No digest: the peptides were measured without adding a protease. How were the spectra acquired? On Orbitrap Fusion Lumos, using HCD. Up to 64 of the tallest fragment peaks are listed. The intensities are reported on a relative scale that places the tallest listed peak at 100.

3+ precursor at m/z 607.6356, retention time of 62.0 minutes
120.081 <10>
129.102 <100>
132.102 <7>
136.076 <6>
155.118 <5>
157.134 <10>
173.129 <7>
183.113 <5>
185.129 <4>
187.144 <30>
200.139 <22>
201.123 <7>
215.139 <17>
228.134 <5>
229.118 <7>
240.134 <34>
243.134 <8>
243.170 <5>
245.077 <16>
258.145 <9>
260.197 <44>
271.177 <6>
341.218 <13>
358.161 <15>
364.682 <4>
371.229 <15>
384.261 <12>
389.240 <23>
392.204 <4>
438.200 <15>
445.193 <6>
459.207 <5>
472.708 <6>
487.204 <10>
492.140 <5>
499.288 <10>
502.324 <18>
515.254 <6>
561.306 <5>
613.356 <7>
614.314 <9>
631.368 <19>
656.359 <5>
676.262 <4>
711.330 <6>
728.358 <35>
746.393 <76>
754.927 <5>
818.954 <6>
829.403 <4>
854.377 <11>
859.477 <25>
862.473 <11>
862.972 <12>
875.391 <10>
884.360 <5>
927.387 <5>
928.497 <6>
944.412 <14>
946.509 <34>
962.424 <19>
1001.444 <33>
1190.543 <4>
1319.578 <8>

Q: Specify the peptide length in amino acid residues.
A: It has 16 residues.

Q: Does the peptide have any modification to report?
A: Yes: oxidation on M8.

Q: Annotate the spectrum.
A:
- 746.393: y6
- 260.197: y2
- 728.358: b7
- 946.509: y8
- 240.134: int. EK-H2O
- 859.477: y7
- 389.240: y3
- 200.139: b2
- 631.368: y5
- 962.424: b9
- 502.324: y4
- 215.139: int. EI-CO
- 245.077: int. DE
- 358.161: int. LDE
- 438.200: b8^2
- 371.229: y3-H2O
- 944.412: b9-H2O
- 384.261: b4
- 875.391: b8
- 487.204: int. DEIE
- 499.288: b5
- 157.134: int. AI-CO
- 614.314: b6
- 258.145: int. EK
- 243.134: int. EI
- 1319.578: b12
- 173.129: int. SL-CO
- 201.123: int. SL
- 229.118: int. ID
- 613.356: y5-H2O
- 132.102: y1
- 472.708: b9-H2O^2
- 271.177: b3
- 928.497: y8-H2O
- 711.330: b7-NH3
- 445.193: int. SLDE
- 183.113: b2-NH3
- 492.140: int. DDNM[Oxidation]
- 243.170: y2-NH3
- 364.682: b7^2
- 185.129: int. AI
- 1190.543: b11

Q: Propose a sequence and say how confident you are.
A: AKAIDDNM[Oxidation]SLDEIEKL, probability 0.98

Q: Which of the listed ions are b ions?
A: b2, b3, b4, b5, b6, b7, b8, b9, b11 and b12.

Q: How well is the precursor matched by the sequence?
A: The m/z calculates to 607.6364, so the error is -1.3 ppm.

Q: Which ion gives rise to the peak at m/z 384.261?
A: At m/z 384.261: b4, corresponding to the first 4 residues (AKAI), charge 1+.

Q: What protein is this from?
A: Carbamoyl-phosphate synthase [ammonia], mitochondrial (CPS1, P31327), residues 855 to 870.